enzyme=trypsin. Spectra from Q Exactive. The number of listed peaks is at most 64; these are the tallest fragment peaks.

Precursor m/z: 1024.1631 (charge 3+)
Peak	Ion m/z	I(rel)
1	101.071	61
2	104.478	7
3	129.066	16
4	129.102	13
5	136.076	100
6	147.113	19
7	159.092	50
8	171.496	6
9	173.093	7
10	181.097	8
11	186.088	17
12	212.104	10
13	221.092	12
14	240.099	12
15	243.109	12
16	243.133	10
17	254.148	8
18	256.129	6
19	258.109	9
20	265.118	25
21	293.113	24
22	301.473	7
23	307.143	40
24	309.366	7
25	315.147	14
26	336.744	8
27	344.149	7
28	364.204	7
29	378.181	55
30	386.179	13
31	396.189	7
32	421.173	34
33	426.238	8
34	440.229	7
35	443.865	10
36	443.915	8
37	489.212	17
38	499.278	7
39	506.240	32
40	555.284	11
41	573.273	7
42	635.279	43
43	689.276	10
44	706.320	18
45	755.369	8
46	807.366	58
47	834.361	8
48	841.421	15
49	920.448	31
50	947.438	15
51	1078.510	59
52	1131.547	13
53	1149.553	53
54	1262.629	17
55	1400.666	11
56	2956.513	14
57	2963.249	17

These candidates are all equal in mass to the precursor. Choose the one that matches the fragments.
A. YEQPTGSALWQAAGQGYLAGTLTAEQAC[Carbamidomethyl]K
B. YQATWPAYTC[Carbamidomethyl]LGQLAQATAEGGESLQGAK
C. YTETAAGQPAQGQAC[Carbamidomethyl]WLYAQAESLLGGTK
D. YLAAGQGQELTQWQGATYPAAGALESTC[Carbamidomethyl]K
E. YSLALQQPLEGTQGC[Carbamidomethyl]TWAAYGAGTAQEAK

Answer: A

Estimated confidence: almost certain
Peaks accounted for: 101.07: Q immonium; 129.07: AG internal; 129.10: y_1-H2O; 136.08: Y immonium; 147.11: y_1; 159.09: W immonium; 173.09: TA internal; 186.09: GQ internal; 221.09: GY internal; 240.10: EQ-H2O internal; 243.11: GQG internal; 256.13: PTG internal; 258.11: EQ internal; 265.12: a_2; 293.11: b_2; 307.14: y_2; 315.15: WQ internal; 378.18: y_3; 386.18: WQA internal; 421.17: b_3; 489.21: y_4-NH3; 506.24: y_4; 635.28: y_5; 706.32: y_6; 807.37: y_7; 834.36: b_8; 920.45: y_8; 947.44: b_9; 1078.51: y_10; 1131.55: y_11-H2O; 1149.55: y_11; 1262.63: y_12